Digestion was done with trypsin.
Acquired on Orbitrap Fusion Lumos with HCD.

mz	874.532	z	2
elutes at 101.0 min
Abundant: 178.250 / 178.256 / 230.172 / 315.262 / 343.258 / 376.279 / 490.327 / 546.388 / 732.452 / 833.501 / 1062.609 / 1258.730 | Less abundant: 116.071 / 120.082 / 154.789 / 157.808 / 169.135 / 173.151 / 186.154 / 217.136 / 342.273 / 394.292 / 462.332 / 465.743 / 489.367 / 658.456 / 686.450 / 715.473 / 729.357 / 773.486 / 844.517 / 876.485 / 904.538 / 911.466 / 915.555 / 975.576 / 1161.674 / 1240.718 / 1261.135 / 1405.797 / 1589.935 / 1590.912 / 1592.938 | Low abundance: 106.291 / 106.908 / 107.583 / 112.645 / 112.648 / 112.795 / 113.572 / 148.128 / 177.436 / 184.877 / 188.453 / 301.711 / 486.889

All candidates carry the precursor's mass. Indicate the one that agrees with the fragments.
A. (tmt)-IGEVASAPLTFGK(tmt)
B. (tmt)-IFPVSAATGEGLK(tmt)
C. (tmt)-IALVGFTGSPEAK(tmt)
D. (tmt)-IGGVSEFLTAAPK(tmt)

B fits best.

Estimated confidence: 0.99
Fragment annotation: y1+ (376.28); y2+ (489.37); y3+ (546.39); y5+ (732.45); y6+ (833.50); y7+ (904.54); y8+ (975.58); y9+ (1062.61); y10+ (1161.67); y11+ (1258.73); y12+ (1405.80); b1+ (343.26); b2+ (490.33); b4+ (686.45); b5+ (773.49); b6+ (844.52); b7+ (915.56); y11-H2O+ (1240.72); a1+ (315.26); a2+ (462.33); a4+ (658.46); immonium F (120.08); whole tag (230.17)